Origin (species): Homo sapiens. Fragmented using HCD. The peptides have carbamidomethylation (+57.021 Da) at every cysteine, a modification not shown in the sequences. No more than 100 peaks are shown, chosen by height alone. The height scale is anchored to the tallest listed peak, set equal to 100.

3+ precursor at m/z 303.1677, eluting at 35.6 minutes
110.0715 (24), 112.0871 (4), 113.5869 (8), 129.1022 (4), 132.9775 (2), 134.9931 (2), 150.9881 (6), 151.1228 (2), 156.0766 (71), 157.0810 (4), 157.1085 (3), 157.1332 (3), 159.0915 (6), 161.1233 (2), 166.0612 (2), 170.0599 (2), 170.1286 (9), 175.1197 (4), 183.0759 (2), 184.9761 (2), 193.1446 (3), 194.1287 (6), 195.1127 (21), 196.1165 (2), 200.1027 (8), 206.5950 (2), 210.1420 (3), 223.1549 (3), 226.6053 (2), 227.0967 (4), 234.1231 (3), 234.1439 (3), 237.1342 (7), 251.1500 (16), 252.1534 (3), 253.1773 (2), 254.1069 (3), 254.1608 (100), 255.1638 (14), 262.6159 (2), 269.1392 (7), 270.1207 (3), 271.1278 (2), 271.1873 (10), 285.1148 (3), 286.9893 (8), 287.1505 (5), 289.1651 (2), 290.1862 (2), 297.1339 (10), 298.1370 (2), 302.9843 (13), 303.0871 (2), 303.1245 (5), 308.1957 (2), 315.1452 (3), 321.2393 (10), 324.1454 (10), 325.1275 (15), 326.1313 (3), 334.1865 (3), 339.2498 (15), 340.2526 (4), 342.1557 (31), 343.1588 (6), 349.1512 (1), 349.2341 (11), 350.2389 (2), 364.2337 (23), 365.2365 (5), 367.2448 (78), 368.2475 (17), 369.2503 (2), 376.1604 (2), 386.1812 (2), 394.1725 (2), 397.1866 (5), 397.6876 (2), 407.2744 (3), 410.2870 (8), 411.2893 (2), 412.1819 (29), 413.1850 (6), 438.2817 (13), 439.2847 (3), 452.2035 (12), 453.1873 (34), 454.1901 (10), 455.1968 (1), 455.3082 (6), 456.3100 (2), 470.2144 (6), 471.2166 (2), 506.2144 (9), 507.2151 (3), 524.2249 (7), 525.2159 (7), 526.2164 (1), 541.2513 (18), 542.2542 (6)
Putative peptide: RPIAQWH
Confidence in the match: very high
Elemental formula: C42H62N14O9
Error: -1.3 ppm
Explained intensity: 63%
Bonds covered: 5 of 6
Precursor neutral mass: 906.481 Da
Assigned peaks: 156.0766 -> y1 | 342.1557 -> y2 | 470.2144 -> y3 | 541.2513 -> y4 | 271.1278 -> y4^2+ | 254.1608 -> b2 | 367.2448 -> b3 | 438.2817 -> b4 | 324.1454 -> y2-18 | 452.2035 -> y3-18 | 453.1873 -> y3-17 | 227.0967 -> y3-17^2+ | 524.2249 -> y4-17 | 262.6159 -> y4-17^2+ | 237.1342 -> b2-17 | 349.2341 -> b3-18 | 175.1197 -> b3-18^2+ | 339.2498 -> a3 | 410.2870 -> a4 | 200.1027 -> AQ internal | 287.1505 -> QW-28 internal | 315.1452 -> QW internal | 386.1812 -> AQW internal | 110.0715 -> H immonium | 112.0871 -> R-17 immonium | 159.0915 -> W immonium | 157.0810 -> y1 iso1 | 255.1638 -> b2 iso1 | 340.2526 -> a3 iso1 | 343.1588 -> y2 iso1 | 350.2389 -> b3-18 iso1 | 368.2475 -> b3 iso1 | 369.2503 -> b3 iso2 | 411.2893 -> a4 iso1 | 439.2847 -> b4 iso1 | 454.1901 -> y3-17 iso1 | 455.1968 -> y3-17 iso2 | 471.2166 -> y3 iso1 | 542.2542 -> y4 iso1